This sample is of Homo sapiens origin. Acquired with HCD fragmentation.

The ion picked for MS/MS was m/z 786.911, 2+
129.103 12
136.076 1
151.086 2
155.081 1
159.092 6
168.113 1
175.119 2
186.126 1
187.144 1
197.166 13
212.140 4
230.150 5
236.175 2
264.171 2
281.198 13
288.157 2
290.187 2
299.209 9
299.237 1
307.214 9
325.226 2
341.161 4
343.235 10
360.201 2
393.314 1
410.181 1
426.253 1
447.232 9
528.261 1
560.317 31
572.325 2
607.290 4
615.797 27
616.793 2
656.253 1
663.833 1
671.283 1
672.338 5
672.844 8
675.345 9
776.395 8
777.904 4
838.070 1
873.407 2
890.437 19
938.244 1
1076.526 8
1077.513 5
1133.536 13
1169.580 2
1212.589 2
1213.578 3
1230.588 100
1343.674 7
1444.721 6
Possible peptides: {"KTLPGWNTDISNAR": "secure"}
Molecular formula: C68H109N21O22
Calculated monoisotopic mass: 1571.8056 Da
Explained intensity: 75%
Bonds covered: 11 of 13
From protein: Adenylosuccinate synthetase isozyme 2 (ADSS2, P30520)
Location: 403-416
Measured neutral mass: 1571.807 Da
Annotation:
129.103 12 unassigned
136.076 1 unassigned
151.086 2 unassigned
155.081 1 internal PG
159.092 6 imm(W)
168.113 1 unassigned
175.119 2 y1+
186.126 1 unassigned
187.144 1 unassigned
197.166 13 unassigned
212.140 4 b2-H2O+
230.150 5 b2+
236.175 2 unassigned
264.171 2 unassigned
281.198 13 unassigned
288.157 2 unassigned
290.187 2 unassigned
299.209 9 unassigned
299.237 1 unassigned
307.214 9 unassigned
325.226 2 b3-H2O+
341.161 4 internal PGW
343.235 10 b3+
360.201 2 y3+
393.314 1 unassigned
410.181 1 unassigned
426.253 1 unassigned
447.232 9 y4+
528.261 1 unassigned
560.317 31 y5+
572.325 2 unassigned
607.290 4 y11-NH3++
615.797 27 y11++
616.793 2 unassigned
656.253 1 unassigned
663.833 1 y12-NH3++
671.283 1 internal PGWNTD
672.338 5 y12++
672.844 8 y12++ isotope
675.345 9 y6+
776.395 8 y7+
777.904 4 precursor-H2O++
838.070 1 unassigned
873.407 2 y8-NH3+
890.437 19 y8+
938.244 1 unassigned
1076.526 8 unassigned
1077.513 5 unassigned
1133.536 13 y10+
1169.580 2 unassigned
1212.589 2 y11-H2O+
1213.578 3 unassigned
1230.588 100 y11+
1343.674 7 y12+
1444.721 6 y13+